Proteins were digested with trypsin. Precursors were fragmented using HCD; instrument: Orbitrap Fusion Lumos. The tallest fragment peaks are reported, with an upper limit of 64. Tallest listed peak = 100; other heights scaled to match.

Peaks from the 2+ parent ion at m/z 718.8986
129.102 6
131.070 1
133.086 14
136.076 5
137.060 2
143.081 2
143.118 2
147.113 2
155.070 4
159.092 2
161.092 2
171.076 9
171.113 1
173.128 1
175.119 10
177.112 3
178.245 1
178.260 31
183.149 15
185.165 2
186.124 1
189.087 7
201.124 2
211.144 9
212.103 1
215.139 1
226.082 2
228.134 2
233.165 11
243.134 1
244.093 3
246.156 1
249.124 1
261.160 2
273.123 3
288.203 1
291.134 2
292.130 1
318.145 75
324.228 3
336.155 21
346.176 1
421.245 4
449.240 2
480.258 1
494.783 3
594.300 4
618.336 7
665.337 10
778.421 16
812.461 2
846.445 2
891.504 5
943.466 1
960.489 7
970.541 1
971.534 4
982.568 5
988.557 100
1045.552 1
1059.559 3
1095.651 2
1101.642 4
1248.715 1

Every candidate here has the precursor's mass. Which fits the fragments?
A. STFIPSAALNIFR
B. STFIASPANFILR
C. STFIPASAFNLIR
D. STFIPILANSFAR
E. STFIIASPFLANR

D: STFIPILANSFAR. Counting the matched b and y ions gives 9 for A, 9 for B, 10 for C, 14 for D and 8 for E.

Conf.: high, 99%
Fragment ions: {"161.092": "a2", "171.076": "b2-H2O", "175.119": "y1", "183.149": "int(IP-CO)", "189.087": "b2", "211.144": "int(IP)", "233.165": "int(FI-CO)", "246.156": "y2", "249.124": "int(TF)", "261.160": "int(FI)", "318.145": "b3-H2O", "324.228": "int(IPI)", "336.155": "b3", "421.245": "a4", "449.240": "b4", "480.258": "y4", "494.783": "y9++", "594.300": "y5", "665.337": "y6", "778.421": "y7", "891.504": "y8", "970.541": "y9-H2O", "971.534": "y9-NH3", "988.557": "y9", "1101.642": "y10", "1248.715": "y11"}